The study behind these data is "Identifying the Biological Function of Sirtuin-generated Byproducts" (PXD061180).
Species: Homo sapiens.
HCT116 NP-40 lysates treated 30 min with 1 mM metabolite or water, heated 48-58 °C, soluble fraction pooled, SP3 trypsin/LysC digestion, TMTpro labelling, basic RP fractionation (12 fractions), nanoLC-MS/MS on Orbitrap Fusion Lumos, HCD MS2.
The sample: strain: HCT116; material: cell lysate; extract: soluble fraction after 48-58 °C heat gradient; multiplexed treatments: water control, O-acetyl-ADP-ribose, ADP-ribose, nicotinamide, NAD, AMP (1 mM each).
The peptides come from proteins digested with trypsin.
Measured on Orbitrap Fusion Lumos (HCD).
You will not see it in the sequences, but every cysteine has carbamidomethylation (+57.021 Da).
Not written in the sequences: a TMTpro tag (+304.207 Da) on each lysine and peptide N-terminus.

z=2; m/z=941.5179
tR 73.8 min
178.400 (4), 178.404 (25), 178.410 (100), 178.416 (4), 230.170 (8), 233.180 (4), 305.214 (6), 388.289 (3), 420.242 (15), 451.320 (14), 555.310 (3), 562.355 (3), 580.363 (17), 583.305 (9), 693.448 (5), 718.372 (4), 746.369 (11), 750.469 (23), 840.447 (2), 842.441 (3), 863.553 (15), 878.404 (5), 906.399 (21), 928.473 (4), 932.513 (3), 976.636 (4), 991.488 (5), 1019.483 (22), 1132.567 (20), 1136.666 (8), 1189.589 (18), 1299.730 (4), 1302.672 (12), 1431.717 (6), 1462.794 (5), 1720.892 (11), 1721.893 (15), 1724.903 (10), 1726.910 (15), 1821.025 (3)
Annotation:
* 451.32 = y1+ +K
* 580.36 = y2+ +E
* 693.45 = y3+ +I
* 750.47 = y4+ +G
* 863.55 = y5+ +L
* 976.64 = y6+ +I
* 1136.67 = y7+ +C
* 1299.73 = y8+ +Y
* 1462.79 = y9+ +Y
* 420.24 = b1+ +D
* 583.31 = b2+ +Y
* 746.37 = b3+ +Y
* 906.40 = b4+ +C
* 1019.48 = b5+ +I
* 1132.57 = b6+ +L
* 1189.59 = b7+ +G
* 1302.67 = b8+ +I
* 1431.72 = b9+ +E
* 562.36 = y2-H2O+
* 555.31 = a2+
* 718.37 = a3+
* 878.40 = a4+
* 991.49 = a5+
* 932.51 = precursor-H2O++
* 305.21 = tag ion
Candidates, best first: {"DYYCILGIEK": "99%"}
Modifications: only the fixed ones
Formula: C74[13C]14H138N14[15N]4O24S
Share of listed intensity explained: 55%
Bond coverage: 9 of 9
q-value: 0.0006
Neutral mass: 1881.021 Da
Order not shown by the fragments: none